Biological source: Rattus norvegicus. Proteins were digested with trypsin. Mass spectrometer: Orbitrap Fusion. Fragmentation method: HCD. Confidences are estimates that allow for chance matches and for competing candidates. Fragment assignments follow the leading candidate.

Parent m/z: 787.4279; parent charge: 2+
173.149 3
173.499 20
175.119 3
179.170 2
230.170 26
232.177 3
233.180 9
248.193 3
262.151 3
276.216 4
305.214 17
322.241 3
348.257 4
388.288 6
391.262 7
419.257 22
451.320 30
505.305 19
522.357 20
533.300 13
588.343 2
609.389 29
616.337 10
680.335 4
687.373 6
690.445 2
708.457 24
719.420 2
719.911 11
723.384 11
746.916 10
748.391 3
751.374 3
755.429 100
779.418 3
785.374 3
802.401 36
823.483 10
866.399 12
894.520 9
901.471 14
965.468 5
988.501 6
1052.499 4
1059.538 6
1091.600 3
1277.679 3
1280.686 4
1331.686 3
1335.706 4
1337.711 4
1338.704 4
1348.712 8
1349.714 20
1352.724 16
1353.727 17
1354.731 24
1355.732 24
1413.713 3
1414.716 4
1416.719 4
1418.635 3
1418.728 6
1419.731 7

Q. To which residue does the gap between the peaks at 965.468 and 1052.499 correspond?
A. The difference is 87.031, which corresponds to serine (S), residue mass 87.032.

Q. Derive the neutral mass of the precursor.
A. The calculation (m/z − 1.00728) × 2 returns 1572.841 Da.

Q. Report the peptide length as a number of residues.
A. 9 amino acid residues.

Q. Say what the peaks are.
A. 305.214 = whole tag | 391.262 = a1 | 419.257 = b1 | 451.320 = y1 | 505.305 = a2 | 522.357 = y2 | 533.300 = b2 | 609.389 = y3 | 616.337 = b3-CH4SO | 680.335 = b3 | 687.373 = b4-CH4SO | 690.445 = y4-H2O | 708.457 = y4 | 751.374 = b4 | 755.429 = precursor-CH4SO²⁺ | 802.401 = b5-CH4SO | 823.483 = y5 | 866.399 = b5 | 894.520 = y6 | 901.471 = b6-CH4SO | 965.468 = b6 | 988.501 = b7-CH4SO | 1052.499 = b7 | 1059.538 = b8-CH4SO | 1091.600 = y8-CH4SO

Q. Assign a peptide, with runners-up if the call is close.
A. (+304.21)-NNM(+15.99)ADVSAK(+304.21) (99%)